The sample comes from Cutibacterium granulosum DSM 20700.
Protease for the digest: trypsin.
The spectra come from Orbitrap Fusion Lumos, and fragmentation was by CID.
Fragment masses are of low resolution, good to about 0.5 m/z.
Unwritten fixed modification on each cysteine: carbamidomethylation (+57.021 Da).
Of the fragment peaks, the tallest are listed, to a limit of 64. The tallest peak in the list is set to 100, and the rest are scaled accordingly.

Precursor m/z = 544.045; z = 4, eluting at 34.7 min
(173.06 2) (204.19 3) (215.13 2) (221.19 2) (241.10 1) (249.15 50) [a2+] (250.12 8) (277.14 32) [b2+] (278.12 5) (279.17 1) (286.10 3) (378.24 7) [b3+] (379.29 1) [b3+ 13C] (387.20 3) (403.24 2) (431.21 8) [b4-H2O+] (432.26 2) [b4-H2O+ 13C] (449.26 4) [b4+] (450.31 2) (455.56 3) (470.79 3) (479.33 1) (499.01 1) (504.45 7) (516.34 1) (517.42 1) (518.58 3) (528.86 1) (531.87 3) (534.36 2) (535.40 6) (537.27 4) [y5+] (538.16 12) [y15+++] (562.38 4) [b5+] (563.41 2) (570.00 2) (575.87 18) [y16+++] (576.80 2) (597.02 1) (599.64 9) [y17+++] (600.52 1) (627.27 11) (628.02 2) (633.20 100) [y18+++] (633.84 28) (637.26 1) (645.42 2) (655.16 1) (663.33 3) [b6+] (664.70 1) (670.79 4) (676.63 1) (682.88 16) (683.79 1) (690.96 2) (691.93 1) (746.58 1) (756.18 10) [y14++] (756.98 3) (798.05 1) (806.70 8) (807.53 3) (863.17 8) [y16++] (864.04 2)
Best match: YITALTFGNVHGAYKPGHVK - near certain, 99%
Elemental formula: C102H153N27O26; Calculated monoisotopic mass: 2172.1480 Da; Cleavages seen: 6 of 19; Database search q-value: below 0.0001; Precursor neutral mass: 2172.151 Da